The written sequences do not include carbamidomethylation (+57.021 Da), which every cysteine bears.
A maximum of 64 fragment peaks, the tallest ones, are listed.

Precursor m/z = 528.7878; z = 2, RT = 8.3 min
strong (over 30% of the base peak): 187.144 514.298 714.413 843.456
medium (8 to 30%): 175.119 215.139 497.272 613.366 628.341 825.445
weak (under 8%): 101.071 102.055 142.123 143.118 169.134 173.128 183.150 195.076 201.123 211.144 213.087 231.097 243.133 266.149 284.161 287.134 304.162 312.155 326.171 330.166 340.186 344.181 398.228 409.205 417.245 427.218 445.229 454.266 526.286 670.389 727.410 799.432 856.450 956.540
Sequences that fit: {"SIEVPLNER": "90%"}
Modifications: none | Calculated mass: 1055.5611 Da | Precursor error: -0.1 ppm | Explained intensity: 11% | Backbone bonds with an ion: 6 of 8 | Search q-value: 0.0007
Explained peaks: y1 = 175.119; y2 = 304.162; y4(2+) = 266.149; y5 = 628.341; y6 = 727.410; y7 = 856.450; b2 = 201.123; b3 = 330.166; b5 = 526.286; y2-NH3 = 287.134; b3-H2O = 312.155; a2 = 173.128; immonium E = 102.055

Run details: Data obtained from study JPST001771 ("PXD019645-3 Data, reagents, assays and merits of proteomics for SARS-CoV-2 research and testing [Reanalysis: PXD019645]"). The sample: material: cells. The proteins had been digested by trypsin. The instrument was Orbitrap Fusion Lumos.